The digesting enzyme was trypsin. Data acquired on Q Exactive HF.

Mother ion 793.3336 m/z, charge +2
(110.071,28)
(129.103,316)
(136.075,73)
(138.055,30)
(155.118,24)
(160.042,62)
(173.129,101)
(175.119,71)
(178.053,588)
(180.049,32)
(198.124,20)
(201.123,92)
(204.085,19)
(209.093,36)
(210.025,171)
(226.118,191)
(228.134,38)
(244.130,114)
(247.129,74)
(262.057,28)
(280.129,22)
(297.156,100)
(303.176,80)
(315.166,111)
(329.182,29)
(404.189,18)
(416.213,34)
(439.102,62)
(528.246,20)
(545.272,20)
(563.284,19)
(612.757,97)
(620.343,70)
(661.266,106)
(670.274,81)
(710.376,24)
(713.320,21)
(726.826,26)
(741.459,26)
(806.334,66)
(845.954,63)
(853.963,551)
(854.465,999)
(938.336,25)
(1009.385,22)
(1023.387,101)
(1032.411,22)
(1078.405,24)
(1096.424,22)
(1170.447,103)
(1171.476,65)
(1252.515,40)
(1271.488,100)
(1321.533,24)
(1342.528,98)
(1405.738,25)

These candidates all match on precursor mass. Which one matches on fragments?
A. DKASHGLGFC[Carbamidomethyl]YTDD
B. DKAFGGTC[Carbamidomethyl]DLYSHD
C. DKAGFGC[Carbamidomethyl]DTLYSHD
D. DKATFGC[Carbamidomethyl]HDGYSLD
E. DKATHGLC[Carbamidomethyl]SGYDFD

DKATFGC[Carbamidomethyl]HDGYSLD (D). Matched b and y ions by option: 5 for A, 5 for B, 5 for C, 14 for D and 7 for E.

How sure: firm
Ions assigned: 110.07: imm(H), 136.08: imm(Y), 226.12: b2-18, 244.13: b2, 247.13: y2, 297.16: b3-18, 315.17: b3, 416.21: b4, 545.27: b5-18, 563.28: b5, 661.27: b12-18^2, 670.27: b12^2, 726.83: b13^2, 806.33: y7, 1023.39: y9, 1032.41: b9, 1170.45: y10, 1252.52: b11, 1271.49: y11, 1321.53: b12-18, 1342.53: y12